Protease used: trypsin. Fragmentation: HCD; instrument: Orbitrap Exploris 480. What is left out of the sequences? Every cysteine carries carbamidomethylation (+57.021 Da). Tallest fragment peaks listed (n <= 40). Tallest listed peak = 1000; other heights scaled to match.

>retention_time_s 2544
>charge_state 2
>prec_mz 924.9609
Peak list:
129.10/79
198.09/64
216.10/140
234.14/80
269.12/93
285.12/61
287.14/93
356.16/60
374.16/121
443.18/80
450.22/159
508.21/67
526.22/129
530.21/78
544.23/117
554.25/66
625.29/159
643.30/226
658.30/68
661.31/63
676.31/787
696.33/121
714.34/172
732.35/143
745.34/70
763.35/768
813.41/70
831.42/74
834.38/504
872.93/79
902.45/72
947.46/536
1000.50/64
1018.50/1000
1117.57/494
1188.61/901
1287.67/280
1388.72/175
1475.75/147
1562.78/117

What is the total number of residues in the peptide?
Length: 19 residues.

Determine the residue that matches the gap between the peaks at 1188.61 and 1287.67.
The match is valine (V): gap 99.06, residue mass 99.07.

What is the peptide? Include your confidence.
ASQSSTVAVALASPESESK, high, 99%

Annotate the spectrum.
129.10 [y(1)-H2O+], 198.09 [internal-SQ-H2O], 216.10 [internal-SQ], 234.14 [y(2)+], 269.12 [b(3)-H2O+], 287.14 [b(3)+], 356.16 [b(4)-H2O+], 374.16 [b(4)+], 443.18 [b(5)-H2O+], 450.22 [y(4)+], 530.21 [internal-PESES], 544.23 [b(6)-H2O+], 643.30 [b(7)-H2O+], 658.30 [y(6)-H2O+], 661.31 [b(7)+], 676.31 [y(6)+], 714.34 [b(8)-H2O+], 732.35 [b(8)+], 745.34 [y(7)-H2O+], 763.35 [y(7)+], 813.41 [b(9)-H2O+], 831.42 [b(9)+], 834.38 [y(8)+], 902.45 [b(10)+], 947.46 [y(9)+], 1018.50 [y(10)+], 1117.57 [y(11)+], 1188.61 [y(12)+], 1287.67 [y(13)+], 1388.72 [y(14)+], 1475.75 [y(15)+], 1562.78 [y(16)+]